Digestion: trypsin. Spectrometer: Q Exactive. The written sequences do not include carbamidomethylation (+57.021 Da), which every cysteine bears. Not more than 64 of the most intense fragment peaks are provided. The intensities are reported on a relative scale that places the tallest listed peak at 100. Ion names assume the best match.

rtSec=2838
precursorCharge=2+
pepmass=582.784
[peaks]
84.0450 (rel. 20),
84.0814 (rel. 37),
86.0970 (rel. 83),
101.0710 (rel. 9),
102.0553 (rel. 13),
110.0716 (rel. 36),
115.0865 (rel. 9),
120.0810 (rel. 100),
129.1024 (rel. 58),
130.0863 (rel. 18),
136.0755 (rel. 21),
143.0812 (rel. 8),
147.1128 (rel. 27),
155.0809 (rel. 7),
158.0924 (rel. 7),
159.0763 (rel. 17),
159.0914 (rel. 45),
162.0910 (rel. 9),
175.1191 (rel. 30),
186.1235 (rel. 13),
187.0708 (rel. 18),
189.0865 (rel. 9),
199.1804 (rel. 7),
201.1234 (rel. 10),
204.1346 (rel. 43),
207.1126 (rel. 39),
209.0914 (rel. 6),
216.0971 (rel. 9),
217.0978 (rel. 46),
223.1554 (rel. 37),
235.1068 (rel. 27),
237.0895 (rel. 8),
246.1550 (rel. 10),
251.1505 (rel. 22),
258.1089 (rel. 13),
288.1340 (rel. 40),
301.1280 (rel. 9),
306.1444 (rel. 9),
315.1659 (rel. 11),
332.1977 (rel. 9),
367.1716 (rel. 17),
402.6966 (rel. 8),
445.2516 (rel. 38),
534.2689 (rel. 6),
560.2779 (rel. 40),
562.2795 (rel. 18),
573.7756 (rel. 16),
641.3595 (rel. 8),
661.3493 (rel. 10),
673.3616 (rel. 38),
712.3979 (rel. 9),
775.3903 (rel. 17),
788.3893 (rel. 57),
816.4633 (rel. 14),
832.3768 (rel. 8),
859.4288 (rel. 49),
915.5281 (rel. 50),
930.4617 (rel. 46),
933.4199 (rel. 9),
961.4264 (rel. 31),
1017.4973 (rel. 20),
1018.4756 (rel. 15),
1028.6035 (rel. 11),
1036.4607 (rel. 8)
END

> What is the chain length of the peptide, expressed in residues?
It contains 11 residues.

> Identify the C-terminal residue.
R (arginine).

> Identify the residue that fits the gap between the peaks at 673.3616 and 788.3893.
Gap of 115.0277 observed, consistent with residue mass 115.0269 for aspartate (D).

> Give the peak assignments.
m/z 84.0450: immonium Q-NH3
m/z 86.0970: immonium L/I
m/z 101.0710: immonium Q
m/z 115.0865: int AA-CO
m/z 120.0810: immonium F
m/z 143.0812: int AA
m/z 158.0924: y1-NH3+
m/z 159.0763: int SA
m/z 175.1191: y1+
m/z 187.0708: int AD
m/z 207.1126: a2+
m/z 217.0978: b2-H2O+
m/z 235.1068: b2+
m/z 246.1550: y2+
m/z 258.1089: int AAD
m/z 288.1340: b3-H2O+
m/z 306.1444: b3+
m/z 445.2516: y4+
m/z 560.2779: y5+
m/z 573.7756: prec-H2O++
m/z 673.3616: y6+
m/z 788.3893: y7+
m/z 859.4288: y8+
m/z 930.4617: y9+
m/z 1017.4973: y10+

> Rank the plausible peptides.
FSAADLDAQAR, probability 0.99